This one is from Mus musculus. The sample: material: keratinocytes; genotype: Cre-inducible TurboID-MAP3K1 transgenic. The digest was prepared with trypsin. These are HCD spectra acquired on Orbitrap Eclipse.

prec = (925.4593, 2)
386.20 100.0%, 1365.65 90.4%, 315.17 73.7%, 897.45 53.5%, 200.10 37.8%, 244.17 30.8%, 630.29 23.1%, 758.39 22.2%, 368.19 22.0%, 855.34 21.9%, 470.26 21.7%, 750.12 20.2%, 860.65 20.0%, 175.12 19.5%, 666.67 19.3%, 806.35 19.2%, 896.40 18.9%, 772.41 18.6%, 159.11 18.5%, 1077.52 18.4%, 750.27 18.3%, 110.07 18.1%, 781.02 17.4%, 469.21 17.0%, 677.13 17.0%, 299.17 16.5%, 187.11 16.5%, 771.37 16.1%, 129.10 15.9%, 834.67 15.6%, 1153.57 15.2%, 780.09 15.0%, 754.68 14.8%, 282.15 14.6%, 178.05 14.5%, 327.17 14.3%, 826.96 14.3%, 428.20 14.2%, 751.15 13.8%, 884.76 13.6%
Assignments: 244.17 y2 +PK, 470.26 y4 +PE, 630.29 y5 +C[Carbamidomethyl], 897.45 y8 +PVA, 1153.57 y12, 1365.65 y14 +PD, 187.11 b2 +SV, 315.17 b3 +Q, 386.20 b4 +A, 129.10 y1-H2O, 368.19 b4-H2O, 159.11 a2, 200.10 internal QA, 299.17 internal VQA, 428.20 internal PVAC[Carbamidomethyl], 469.21 internal PDGGAA
Top candidate: SVQAVPDGGAAPVAC[Carbamidomethyl]PEPK 0.99
Modifications: carbamidomethylation on C15 | Formula: C79H128N22O27S | Error: +0.0 ppm | Matched intensity: 58% | Protein's organism: Mus musculus | Precursor neutral mass: 1848.904 Da